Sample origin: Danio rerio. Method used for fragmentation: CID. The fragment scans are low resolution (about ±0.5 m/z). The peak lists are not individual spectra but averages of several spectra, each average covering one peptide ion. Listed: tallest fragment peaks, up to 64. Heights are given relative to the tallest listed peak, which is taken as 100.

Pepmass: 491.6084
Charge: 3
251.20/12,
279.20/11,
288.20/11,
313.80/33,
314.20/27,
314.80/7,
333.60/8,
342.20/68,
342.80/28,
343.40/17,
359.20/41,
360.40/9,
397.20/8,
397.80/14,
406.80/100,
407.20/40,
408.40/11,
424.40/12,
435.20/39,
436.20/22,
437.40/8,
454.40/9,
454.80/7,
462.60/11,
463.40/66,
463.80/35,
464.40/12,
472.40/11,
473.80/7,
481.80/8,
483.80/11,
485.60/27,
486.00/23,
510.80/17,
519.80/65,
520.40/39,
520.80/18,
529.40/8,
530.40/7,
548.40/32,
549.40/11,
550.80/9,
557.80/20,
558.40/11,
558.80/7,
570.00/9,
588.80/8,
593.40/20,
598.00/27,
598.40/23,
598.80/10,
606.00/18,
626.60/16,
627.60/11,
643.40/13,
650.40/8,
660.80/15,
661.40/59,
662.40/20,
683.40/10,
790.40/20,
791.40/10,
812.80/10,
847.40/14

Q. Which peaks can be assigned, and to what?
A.
- 288.20: y2
- 359.20: y3
- 472.40: y4
- 529.40: y5
- 313.80: y6++
- 683.40: y7
- 342.20: y7++
- 406.80: y8++
- 463.40: y9++
- 519.80: y10++
- 598.00: y12++
- 279.20: b2
- 435.20: b4
- 548.40: b5
- 661.40: b6
- 790.40: b7
- 847.40: b8
- 424.40: b8++
- 557.80: b11++
- 593.40: b12++
- 643.40: b6-H2O
- 360.40: y3 M+1
- 549.40: b5 M+1
- 662.40: b6 M+1
- 791.40: b7 M+1

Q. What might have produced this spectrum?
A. DYGVLLEGPGIALR
Estimated probability: 0.99

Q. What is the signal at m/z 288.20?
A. The signal at m/z 288.20 is annotated y2: the last 2 residues (LR), charge 1+.

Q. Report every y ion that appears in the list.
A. y2, y3, y4, y5, y6, y7, y8, y9, y10 and y12.